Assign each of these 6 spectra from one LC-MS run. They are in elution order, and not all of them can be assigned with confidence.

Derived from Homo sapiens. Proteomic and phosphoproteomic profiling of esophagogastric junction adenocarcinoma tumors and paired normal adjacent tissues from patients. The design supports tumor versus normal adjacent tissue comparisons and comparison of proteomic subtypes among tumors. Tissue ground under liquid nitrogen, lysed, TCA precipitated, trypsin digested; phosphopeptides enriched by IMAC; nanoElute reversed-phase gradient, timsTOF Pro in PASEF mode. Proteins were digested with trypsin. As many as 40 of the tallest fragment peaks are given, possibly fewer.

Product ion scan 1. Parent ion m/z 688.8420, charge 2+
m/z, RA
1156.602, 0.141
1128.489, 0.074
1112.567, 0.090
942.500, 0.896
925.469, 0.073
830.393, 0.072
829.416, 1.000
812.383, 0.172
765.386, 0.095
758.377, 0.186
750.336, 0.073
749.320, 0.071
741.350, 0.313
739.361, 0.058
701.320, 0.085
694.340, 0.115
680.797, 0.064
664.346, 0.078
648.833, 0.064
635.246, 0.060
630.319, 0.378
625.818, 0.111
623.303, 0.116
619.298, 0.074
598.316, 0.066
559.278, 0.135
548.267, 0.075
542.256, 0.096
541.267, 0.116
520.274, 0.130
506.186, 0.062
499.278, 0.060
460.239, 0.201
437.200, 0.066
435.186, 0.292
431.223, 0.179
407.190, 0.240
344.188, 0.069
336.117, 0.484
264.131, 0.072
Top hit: GYDVIAQAQSGT(-h2o)GK
ID confidence: 75%
Other contenders: GYDVIAQAQS(-h2o)GTGK [10%]; other [15%]
Same sequence; the site is what is uncertain.
Marked peaks (first sequence):
829.42,y9
942.50,y10
336.12,b3
630.32,y7
741.35,y8-NH3
435.19,b4
407.19,a4
758.38,y8
431.22,y5
812.38,y9-NH3
1156.60,y12
559.28,y6
520.27,a5
541.27,y6-H2O
542.26,y6-NH3
548.27,b5
619.30,b6
925.47,y10-NH3
344.19,y4

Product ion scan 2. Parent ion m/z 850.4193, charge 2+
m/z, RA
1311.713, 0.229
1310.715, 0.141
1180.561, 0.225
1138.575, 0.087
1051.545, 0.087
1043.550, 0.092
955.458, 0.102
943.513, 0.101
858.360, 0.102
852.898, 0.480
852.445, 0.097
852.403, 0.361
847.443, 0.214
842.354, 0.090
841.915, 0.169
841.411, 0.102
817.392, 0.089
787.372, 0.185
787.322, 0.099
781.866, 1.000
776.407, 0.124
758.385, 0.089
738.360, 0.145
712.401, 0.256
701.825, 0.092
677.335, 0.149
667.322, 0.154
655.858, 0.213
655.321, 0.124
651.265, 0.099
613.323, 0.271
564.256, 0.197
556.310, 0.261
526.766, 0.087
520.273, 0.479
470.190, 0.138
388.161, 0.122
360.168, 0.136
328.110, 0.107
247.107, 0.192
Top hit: PSLHSETWEIPFEK
ID confidence: 50%
Other contenders: other [50%]
Marked peaks:
520.27,y4
1180.56,b10
841.92,precursor-NH3²⁺
841.41,precursor-H2O²⁺
701.83,y11²⁺
758.39,y12²⁺

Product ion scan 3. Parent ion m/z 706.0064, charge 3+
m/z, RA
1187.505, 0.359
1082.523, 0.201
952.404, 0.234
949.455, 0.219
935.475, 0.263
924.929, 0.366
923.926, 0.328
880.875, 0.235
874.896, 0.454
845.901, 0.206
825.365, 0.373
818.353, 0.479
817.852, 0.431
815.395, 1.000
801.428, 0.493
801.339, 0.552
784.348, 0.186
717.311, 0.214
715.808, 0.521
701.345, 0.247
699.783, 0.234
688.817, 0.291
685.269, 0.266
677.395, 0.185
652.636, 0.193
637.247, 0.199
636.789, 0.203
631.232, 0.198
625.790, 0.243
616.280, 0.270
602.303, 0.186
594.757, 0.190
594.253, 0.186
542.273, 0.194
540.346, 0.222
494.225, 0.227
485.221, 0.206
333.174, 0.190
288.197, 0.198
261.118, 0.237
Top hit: GLVVLGFPC(cam)NQFGHQEN(deam)AK
ID confidence: 60%
Other contenders: other [40%]
Marked peaks:
715.81,y12²⁺
818.35,y14²⁺ isotope
817.85,y14²⁺
923.93,y16²⁺
333.17,y3
784.35,y7

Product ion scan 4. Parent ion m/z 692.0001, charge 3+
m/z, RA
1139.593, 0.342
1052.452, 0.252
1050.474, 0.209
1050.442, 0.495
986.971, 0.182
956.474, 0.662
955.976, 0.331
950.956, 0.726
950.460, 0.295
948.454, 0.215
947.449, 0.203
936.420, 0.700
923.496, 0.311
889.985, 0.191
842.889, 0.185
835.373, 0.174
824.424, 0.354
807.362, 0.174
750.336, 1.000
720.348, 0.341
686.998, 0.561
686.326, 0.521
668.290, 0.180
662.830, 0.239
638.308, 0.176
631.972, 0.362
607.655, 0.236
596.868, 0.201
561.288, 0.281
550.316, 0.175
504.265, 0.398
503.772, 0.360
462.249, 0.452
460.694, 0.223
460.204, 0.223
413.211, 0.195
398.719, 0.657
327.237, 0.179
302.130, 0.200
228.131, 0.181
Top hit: YPIEHGIITNWDDMEKI
ID confidence: 75%
Other contenders: other [25%]
Marked peaks:
750.34,y6
936.42,y7
956.47,y16²⁺ isotope
686.33,precursor-NH3³⁺
1050.44,y8
462.25,b8²⁺
503.77,b9-H2O²⁺
720.35,b12²⁺
955.98,y16²⁺
923.50,b8
561.29,b10-NH3²⁺
662.83,b11²⁺
460.20,y7-NH3²⁺
947.45,y16-NH3²⁺

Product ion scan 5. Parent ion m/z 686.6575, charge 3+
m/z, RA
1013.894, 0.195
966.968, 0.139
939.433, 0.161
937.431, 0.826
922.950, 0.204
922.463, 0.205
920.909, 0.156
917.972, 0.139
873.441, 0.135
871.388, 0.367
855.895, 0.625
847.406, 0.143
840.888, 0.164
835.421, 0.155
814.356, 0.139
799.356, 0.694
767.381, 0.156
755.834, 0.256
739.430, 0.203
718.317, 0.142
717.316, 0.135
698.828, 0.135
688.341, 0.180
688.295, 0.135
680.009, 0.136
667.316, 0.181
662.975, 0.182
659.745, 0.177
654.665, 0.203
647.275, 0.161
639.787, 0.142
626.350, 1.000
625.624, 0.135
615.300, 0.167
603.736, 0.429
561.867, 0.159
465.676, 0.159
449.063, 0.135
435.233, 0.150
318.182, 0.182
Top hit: ALYLSDNDFEILPPDIGK with a calcium ion in place of two protons (+37.947 Da) (unlocalised)
ID confidence: 40%
Other contenders: other [60%]
Marked peaks:
626.35,y6
937.43,y16²⁺
799.36,y14²⁺
855.90,y15²⁺
755.83,y13²⁺
739.43,y7

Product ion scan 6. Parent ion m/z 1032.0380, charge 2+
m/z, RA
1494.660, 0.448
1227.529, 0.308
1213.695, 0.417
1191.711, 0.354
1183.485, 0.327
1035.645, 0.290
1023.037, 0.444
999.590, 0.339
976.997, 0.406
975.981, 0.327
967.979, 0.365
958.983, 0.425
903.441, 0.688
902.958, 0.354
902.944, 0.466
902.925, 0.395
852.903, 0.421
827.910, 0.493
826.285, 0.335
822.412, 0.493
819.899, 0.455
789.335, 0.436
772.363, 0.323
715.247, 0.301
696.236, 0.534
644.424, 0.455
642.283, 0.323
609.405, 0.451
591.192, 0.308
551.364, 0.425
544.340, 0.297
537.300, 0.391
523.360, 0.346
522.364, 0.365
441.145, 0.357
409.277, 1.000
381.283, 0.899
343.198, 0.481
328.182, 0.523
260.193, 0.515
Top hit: no confident match